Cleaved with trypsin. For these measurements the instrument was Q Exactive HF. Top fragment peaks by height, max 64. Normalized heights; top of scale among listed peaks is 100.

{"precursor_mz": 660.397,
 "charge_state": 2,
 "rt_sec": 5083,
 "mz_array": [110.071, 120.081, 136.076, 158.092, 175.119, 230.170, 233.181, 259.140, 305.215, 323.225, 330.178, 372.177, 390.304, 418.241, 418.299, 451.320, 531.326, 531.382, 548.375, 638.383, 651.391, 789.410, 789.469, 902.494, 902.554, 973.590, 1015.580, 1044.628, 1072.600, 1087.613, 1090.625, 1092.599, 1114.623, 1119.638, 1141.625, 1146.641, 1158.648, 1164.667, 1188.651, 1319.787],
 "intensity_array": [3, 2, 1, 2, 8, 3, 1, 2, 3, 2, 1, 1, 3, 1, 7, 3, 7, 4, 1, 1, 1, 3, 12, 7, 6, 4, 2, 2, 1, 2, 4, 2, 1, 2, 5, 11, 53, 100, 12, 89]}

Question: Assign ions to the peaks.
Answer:
ion	m/z
y1-NH3	158.092
y1	175.119
y2-NH3	259.140
tag ion	305.215
y3-NH3	330.178
a1	390.304
y4	418.241
b1	418.299
y5	531.326
b2	531.382
precursor-H2O++	651.391
y7	789.410
b4	789.469
y8	902.494
b5	902.554
b6	973.590
b7	1044.628
precursor	1319.787

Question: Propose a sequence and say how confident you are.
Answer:
1. (tmtpro)-LIEELAATR (very high)

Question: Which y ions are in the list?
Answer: y1, y4, y5, y7 and y8.